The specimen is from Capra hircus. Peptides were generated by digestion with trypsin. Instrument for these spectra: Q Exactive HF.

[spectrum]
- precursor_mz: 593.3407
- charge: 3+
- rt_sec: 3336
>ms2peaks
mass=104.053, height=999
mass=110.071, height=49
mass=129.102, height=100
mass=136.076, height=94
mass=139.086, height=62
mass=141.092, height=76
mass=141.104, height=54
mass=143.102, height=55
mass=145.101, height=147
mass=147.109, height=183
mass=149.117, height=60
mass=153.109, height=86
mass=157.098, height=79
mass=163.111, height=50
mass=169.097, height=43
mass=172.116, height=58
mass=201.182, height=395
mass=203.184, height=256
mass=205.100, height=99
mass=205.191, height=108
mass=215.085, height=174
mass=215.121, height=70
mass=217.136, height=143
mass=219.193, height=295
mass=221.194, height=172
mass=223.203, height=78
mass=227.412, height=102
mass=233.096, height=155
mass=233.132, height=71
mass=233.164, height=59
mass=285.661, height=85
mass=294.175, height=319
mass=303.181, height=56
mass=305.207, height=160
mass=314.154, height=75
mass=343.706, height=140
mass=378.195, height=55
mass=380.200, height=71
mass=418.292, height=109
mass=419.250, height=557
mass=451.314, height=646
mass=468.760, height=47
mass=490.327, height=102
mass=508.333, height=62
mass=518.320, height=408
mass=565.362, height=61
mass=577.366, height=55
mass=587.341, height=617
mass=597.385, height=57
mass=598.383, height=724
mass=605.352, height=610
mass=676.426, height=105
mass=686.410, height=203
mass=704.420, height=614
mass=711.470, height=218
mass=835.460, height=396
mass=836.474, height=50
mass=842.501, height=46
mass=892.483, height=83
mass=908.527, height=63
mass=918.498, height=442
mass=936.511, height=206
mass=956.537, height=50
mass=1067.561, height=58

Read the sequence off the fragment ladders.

The precursor at m/z 593.3407, charge 3+, has a neutral mass of 1777.000 Da.

Reading from the C-terminal end, the y series starts at water plus a proton (19.018):
y1 451.314: +432.296 = K(+304.21)
y2 598.383: +147.069 = F
y3 711.470: +113.087 = L/I
y4 842.501: +131.031 = M
Between the last y ion and the whole peptide (MH+): 935.51 = unidentified residues

Beginning at a proton (1.007), read the b ions from the N-terminus:
b1 419.250: +418.243 = N with the terminal +304.21
b2 518.320: +99.070 = V
b3 605.352: +87.032 = S
b4 704.420: +99.068 = V
b5 835.460: +131.040 = M
b6 936.511: +101.051 = T
b7 1067.561: +131.050 = M
From: last b ion; to: whole peptide (MH+ - H2O); difference: 692.44 = unidentified residues

Matched to (+304.21)-NVSVMTMIFK(+304.21), 1777.009 Da calc. Telling L from I takes more than these masses.

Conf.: very strong
Fragment assignments: 104.053 (M immonium), 598.383 (y2), 451.314 (y1), 587.341 (y7²⁺), 704.420 (b4), 605.352 (b3), 419.250 (b1), 918.498 (b6-H2O), 518.320 (b2), 835.460 (b5), 711.470 (y3), 936.511 (b6), 686.410 (b4-H2O), 215.085 (internal MT-H2O), 233.096 (internal MT), 676.426 (a4), 490.327 (a2), 205.100 (internal MT-CO), 1067.561 (b7), 577.366 (a3), 842.501 (y4)